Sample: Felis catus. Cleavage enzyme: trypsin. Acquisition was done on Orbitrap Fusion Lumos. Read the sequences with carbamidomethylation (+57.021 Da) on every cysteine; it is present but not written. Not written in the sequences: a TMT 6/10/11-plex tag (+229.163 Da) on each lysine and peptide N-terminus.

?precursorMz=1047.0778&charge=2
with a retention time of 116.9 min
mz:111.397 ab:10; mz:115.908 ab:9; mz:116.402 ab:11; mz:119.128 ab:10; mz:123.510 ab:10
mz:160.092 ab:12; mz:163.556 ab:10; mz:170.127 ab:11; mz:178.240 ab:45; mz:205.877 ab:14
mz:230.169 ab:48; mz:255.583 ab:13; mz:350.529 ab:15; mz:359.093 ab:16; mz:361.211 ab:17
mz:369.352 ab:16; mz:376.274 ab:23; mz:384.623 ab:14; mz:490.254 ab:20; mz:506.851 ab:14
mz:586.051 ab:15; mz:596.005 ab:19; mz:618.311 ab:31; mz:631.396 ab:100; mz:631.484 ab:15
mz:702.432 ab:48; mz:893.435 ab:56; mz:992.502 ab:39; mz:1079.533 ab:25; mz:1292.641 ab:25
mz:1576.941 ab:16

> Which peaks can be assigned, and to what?
230.17 (intact tag), 361.21 (b1), 376.27 (y1), 490.25 (b2), 618.31 (b3), 631.40 (y4), 702.43 (y5), 893.44 (b5), 992.50 (b6), 1079.53 (b7), 1292.64 (b9)

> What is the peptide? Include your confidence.
MEQFQVSVNVAPSAK
Match confidence: almost certain
Lower-ranked matches: none close

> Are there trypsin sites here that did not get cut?
The peptide contains none.

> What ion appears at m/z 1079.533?
The signal at m/z 1079.533 is annotated b7: the first 7 residues (MEQFQVS), charge 1+.

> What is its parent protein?
Inter-alpha-trypsin inhibitor heavy chain 4 (ITIH4, A0ABI7XZM6), residues 180 to 194.

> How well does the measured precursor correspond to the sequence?
The m/z should be 1047.0769 in theory, so the error is +0.9 ppm.